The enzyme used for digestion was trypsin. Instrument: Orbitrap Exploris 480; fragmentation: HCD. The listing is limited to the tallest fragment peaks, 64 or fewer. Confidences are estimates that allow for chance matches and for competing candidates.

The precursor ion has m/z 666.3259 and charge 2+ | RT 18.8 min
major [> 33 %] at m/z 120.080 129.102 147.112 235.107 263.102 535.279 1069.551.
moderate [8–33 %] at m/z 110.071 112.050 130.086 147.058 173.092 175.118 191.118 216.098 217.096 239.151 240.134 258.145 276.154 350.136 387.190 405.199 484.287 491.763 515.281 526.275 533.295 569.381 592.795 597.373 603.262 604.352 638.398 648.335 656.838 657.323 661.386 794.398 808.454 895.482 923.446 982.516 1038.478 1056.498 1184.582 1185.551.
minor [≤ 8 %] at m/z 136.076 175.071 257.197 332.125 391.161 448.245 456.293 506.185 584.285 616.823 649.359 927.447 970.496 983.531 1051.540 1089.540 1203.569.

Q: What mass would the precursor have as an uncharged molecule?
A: First m/z − 1.00728, then × 2: 1330.637 Da.

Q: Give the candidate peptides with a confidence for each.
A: FDSSSFKKEEK 0.99

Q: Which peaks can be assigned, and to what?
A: 120.080 is imm. F | 129.102 is y1-H2O+ | 535.279 is y9++ | 263.102 is b2+ | 147.112 is y1+ | 1069.551 is y9+ | 235.107 is a2+ | 657.323 is precursor-H2O++ | 258.145 is y2-H2O+ | 895.482 is y7+ | 533.295 is y4+ | 592.795 is y10++ | 276.154 is y2+ | 130.086 is y1-NH3+ | 1056.498 is b9+ | 1185.551 is b10+ | 1184.582 is y10+ | 661.386 is y5+ | 982.516 is y8+ | 526.275 is y9-H2O++ | 808.454 is y6+ | 405.199 is y3+ | 350.136 is b3+ | 1038.478 is b9-H2O+ | 491.763 is y8++ | 515.281 is y4-H2O+ | 387.190 is y3-H2O+ | 332.125 is b3-H2O+ | 448.245 is y7++ | 584.285 is y10-NH3++ | 175.071 is internal-SS | 257.197 is internal-KK | 506.185 is b5-H2O+ | 1051.540 is y9-H2O+ | 927.447 is b8+

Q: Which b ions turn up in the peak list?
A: b2, b3, b8, b9 and b10.

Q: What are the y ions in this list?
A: y1, y2, y3, y4, y5, y6, y7, y8, y9 and y10.

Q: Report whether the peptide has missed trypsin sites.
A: 2, after K7 and K8.

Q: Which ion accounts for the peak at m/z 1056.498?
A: m/z 1056.498 corresponds to b9+, i.e. the first 9 residues (FDSSSFKKE), charge 1+.